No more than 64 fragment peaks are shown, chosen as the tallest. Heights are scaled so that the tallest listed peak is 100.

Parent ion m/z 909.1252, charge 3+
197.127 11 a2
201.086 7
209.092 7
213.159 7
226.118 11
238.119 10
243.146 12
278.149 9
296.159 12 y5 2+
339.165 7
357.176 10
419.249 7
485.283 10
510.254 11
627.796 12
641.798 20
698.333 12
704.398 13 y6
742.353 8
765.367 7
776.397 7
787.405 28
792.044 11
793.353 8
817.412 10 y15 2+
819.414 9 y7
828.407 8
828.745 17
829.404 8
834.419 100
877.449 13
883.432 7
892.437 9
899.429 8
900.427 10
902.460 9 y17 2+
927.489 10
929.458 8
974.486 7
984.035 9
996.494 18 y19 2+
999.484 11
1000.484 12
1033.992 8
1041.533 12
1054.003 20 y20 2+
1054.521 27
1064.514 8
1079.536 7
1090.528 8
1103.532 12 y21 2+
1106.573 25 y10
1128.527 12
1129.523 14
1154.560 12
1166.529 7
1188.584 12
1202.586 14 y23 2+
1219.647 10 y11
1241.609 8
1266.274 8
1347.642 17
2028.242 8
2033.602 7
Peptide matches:
* (pyro)-QIPPTVDGMLGGYGHISSIDINSSRK (prob. 90%)
Calculated monoisotopic mass: 2724.3541 Da
Mass error: -0.1 ppm
Protein match: N-terminal Xaa-Pro-Lys N-methyltransferase 1 (NTMT1, Q9BV86)

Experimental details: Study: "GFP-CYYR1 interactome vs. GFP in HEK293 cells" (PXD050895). Source organism: Homo sapiens. The study asks which proteins interact with the previously uncharacterised protein CYYR1. HEK293 cells were transfected with GFP-CYYR1 or GFP alone, and lysates were purified on GFP-Trap resin and compared by label-free quantitative proteomics, with five biological replicates per condition. Recorded for this sample: strain: HEK293; material: cell lysate; extract: GFP-Trap affinity pull-down. The digestion used trypsin. The peptide ions were fragmented by HCD; the mass spectrometer was Q Exactive HF-X.